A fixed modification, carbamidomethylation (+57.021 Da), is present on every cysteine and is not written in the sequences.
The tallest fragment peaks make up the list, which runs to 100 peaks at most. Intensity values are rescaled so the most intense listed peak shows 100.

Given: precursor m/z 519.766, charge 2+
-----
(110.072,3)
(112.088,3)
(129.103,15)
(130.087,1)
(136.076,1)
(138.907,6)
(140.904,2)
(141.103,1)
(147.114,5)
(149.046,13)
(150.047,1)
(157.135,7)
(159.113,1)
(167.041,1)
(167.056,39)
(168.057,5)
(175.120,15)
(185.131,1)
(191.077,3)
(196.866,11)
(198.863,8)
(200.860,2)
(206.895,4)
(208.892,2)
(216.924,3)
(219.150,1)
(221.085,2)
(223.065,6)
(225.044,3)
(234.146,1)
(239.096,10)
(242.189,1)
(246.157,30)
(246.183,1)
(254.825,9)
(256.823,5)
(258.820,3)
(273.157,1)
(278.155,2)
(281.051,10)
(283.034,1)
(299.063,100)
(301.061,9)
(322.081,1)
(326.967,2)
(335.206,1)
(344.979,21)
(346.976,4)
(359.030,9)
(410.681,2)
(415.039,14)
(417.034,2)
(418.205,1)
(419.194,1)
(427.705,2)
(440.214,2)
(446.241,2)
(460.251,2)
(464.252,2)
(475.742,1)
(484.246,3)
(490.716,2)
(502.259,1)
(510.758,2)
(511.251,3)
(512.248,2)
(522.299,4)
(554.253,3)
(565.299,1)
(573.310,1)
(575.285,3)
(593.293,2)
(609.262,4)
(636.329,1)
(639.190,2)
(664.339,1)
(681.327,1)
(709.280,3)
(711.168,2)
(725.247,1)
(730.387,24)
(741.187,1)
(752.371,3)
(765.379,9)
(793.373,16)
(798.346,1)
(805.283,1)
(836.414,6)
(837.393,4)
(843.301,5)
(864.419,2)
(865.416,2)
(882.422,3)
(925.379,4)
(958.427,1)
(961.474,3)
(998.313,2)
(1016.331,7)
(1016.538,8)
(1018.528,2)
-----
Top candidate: ALKEEAEAR, carrying a sodium ion in place of a proton (+21.982 Da) at an undetermined site
Posterior probability: 0.90
Protein match: Large ribosomal subunit protein eL19 (RPL19A, A0A1D8PK40); Residues: 154-162; Organism: Candida albicans
Peak assignments: imm R-17 = 112.088 | a2 = 157.135 | y1 = 175.120 | b2 = 185.131 | y2 = 246.157 | y7-17(2+) = 419.194 | y7(2+) = 427.705 | y4 = 446.241 | b4 = 464.252 | y8-17(2+) = 475.742 | y8(2+) = 484.246 | p-18(2+) = 510.758 | p-17(2+) = 511.251 | a5 = 565.299 | y5 = 575.285 | b5 = 593.293 | b6 = 664.339 | y6-17 = 709.280 | a7 = 765.379 | b7 = 793.373 | a8 = 836.414 | y7-17 = 837.393 | b8 = 864.419 | b8 iso1 = 865.416

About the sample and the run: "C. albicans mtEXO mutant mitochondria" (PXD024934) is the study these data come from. The analysed material came from Candida albicans. Conditions of this sample: material: isolated mitochondria; extract: FASP trypsin digest. For digestion, trypsin was used. Spectra from LTQ Orbitrap Elite, fragmentation method HCD.